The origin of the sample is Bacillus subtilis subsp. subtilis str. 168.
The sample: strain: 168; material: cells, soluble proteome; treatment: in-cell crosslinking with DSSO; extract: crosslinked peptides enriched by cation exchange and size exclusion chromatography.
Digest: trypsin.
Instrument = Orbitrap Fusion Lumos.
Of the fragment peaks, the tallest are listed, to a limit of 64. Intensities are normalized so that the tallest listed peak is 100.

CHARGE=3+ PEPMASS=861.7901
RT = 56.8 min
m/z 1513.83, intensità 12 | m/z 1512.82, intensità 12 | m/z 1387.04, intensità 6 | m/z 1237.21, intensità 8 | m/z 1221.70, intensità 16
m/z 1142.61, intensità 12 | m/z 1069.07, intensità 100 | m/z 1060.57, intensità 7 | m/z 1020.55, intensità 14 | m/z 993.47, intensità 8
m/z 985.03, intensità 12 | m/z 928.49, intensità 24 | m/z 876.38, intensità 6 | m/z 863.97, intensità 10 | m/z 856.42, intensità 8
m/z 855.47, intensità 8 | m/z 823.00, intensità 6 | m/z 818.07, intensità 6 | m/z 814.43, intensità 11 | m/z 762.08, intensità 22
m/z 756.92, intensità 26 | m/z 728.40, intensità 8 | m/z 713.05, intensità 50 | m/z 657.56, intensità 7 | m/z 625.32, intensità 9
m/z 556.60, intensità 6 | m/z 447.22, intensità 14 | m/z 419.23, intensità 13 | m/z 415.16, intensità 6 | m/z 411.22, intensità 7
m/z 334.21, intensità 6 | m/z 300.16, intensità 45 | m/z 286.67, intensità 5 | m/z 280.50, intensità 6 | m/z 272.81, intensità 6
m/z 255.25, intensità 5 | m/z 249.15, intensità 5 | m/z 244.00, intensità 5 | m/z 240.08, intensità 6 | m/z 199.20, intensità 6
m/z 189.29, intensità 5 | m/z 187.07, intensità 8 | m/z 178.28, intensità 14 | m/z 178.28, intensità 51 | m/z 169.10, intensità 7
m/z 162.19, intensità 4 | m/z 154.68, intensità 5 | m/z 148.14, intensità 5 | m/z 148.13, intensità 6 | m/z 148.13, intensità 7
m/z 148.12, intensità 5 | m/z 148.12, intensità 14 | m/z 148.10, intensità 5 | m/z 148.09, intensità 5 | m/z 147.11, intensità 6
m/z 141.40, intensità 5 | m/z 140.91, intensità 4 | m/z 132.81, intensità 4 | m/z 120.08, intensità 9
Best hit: GEIFPALEVDPGHPGVLALTASHQK
Assignment confidence: near certain
PTMs: none
Monoisotopic mass: 2582.3493 Da
Bond coverage: 12 of 24
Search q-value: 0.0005
Protein's organism: Bacillus subtilis
Precursor neutral mass: 2582.348 Da
Order not fixed by the main ion series: G1-E2, P11-H13, P14-L17, A18-Q24
Peaks accounted for: 147.11 = y1 +K, 855.47 = y8, 1221.70 = y12, 1512.82 = y15 +PGH, 756.92 = y15++, 814.43 = y16++ +D, 863.97 = y17++ +V, 928.49 = y18++ +E, 985.03 = y19++ +L, 1020.55 = y20++ +A, 1069.07 = y21++ +P, 1142.61 = y22++ +F, 762.08 = y22+++, 187.07 = b2 +GE, 300.16 = b3 +I, 447.22 = b4 +F, 728.40 = b7 +PAL, 419.23 = y8-H2O++, 169.10 = internal PA, 411.22 = internal PALE, 625.32 = internal PALEVD, 120.08 = immonium F, 1513.83 = y15 M+1